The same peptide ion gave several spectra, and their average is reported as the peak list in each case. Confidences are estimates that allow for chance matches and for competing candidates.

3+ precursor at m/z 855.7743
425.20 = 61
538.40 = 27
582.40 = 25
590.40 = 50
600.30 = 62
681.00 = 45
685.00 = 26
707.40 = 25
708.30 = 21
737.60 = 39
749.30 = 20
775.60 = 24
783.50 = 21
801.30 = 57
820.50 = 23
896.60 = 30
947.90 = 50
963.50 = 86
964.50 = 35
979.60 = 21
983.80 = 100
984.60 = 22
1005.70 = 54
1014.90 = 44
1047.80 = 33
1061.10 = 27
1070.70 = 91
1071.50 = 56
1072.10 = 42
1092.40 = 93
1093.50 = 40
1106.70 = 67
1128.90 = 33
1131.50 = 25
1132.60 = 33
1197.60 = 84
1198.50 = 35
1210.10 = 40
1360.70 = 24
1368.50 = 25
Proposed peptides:
1. VIASTQPAQTTVYLEQPEAIDYK: 0.90
Modified residues: none
Calculated monoisotopic mass: 2564.3010 Da
Matched intensity: 62%
Cleavages seen: 11 of 22
Residues whose order the peaks leave open: V1-T5, P7-Q9, T10-V12, Q16-A19
Peak annotations:
- y(17)^2, 983.80
- y(9), 1092.40
- y(8), 963.50
- b(12), 1197.60
- b(6), 600.30
- y(3), 425.20
- b(19)-18^2, 1005.70
- b(12)-18^2, 590.40
- b(13)^2, 681.00
- b(19)^2, 1014.90
- b(22)^2, 1210.10
- y(9) isotope, 1093.50
- b(14)^2, 737.60
- y(8) isotope, 964.50
- b(12) isotope, 1198.50
- y(18)^2, 1047.80
- b(21)^2, 1128.90
- b(9), 896.60
- y(4), 538.40
- y(11)^2, 685.00
- b(6)-18, 582.40
- b(13), 1360.70

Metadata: Sampled organism(s): Escherichia coli. The fragmentation method was CID. Low-resolution MS/MS; allow 0.5 m/z on fragment masses.